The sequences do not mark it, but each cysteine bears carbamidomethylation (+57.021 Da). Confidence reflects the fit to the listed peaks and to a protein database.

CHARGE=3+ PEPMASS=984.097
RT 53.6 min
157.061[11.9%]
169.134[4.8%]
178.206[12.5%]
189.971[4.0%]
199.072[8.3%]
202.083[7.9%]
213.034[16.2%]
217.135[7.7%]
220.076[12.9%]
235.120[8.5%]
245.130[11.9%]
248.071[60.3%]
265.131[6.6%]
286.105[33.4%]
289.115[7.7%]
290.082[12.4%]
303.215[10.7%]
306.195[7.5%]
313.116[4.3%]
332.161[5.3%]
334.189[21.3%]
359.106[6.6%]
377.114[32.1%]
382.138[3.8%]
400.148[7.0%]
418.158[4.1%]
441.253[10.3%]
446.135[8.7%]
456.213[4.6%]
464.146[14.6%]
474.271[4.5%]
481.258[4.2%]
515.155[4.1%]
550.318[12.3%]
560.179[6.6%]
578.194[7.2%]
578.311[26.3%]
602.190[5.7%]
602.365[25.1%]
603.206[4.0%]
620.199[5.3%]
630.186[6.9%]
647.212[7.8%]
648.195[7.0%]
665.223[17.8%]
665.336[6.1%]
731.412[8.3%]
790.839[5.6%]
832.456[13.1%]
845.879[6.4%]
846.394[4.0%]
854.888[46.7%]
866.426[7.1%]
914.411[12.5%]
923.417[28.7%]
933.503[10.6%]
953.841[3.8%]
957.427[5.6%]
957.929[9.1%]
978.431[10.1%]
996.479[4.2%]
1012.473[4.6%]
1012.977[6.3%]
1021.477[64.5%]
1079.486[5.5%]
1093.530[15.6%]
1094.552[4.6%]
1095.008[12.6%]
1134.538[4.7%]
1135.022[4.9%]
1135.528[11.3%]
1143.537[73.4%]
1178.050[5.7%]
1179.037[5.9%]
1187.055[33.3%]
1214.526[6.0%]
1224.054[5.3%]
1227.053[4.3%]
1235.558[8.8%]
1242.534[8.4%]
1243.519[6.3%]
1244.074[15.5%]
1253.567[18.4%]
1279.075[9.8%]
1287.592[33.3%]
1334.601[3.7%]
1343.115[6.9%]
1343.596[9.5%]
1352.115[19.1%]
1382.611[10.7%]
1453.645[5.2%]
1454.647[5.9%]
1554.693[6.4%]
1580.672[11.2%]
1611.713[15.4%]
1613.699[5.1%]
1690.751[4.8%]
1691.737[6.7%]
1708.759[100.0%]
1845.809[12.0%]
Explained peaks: y15 (1708.759), y20^2+ (1143.537), y18^2+ (1021.477), b2 (248.071), y15^2+ (854.888), y21^2+ (1187.055), y23^2+ (1287.592), b3 (377.114), y16^2+ (923.417), internal PFPVH (578.311), y5 (602.365), internal PVH (334.189), y24^2+ (1352.115), y10 (1253.567), b6 (665.223), y9 (1093.530), y22^2+ (1244.074), y14 (1611.713), b4 (464.146), y7 (832.456), a2 (220.076), y19^2+ (1095.008), y16-18^2+ (914.411), internal CE (290.082), y16 (1845.809), internal PF (245.130), y20-17^2+ M+1 (1135.528), y11 (1382.611), y2 (303.215), y8 (933.503), internal PFPV (441.253), prec-17^3+ (978.431), y23-17^2+ (1279.075), y24-17^2+ (1343.596), y10-18 (1235.558), b4-18 (446.135), internal HP (235.120), b11 (1242.534), y6 (731.412), internal SN (202.083), b6-18 (647.212), internal PF-28 (217.135), internal SNS (289.115), b5 (578.194), b6-17 (648.195), y24-18^2+ (1343.115), y15-17 (1691.737), b3-18 (359.106), b5-18 (560.179), y13 (1554.693), y15-18^2+ (845.879), y18-17^2+ (1012.977), a11 (1214.526), y12 M+1 (1454.647), y21-18^2+ (1178.050), internal SPF (332.161), y12 (1453.645), y20-17^2+ (1135.022), y15-18 (1690.751), y20-18^2+ (1134.538), internal PGTAE (456.213), y18-18^2+ (1012.473), internal FPVH (481.258), internal ESNS (418.158)
Potential peptides: {"SCESNSPFPVHPGTAECCTTEGLERK": "99%"}
Modifications: only the fixed ones
Formula: C120H188N36O45S3
Theoretical neutral mass: 2949.2691 Da
Intensity explained: 80%
Observed mass: 2949.269 Da
Residues whose order the peaks leave open: S1-C2, P9-V10, G22-E24, R25-K26

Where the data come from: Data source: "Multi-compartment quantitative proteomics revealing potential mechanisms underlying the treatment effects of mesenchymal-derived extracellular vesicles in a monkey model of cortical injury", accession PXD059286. The sample was sourced from Macaca mulatta. High Select depletion of abundant plasma proteins, detergent-cocktail extraction, precipitation and on-pellet trypsin digestion (SEPOD); nano-LC on 65 cm CSH C18 column, 180 min gradient, Orbitrap Fusion Lumos DDA, 240k MS1, HCD MS2 in Orbitrap. The sample: material: depleted plasma; health: cortical injury of primary motor cortex; time: 14 days after injury (before second infusion). The digest was prepared with trypsin. Recorded with HCD fragmentation (instrument: Orbitrap Fusion Lumos).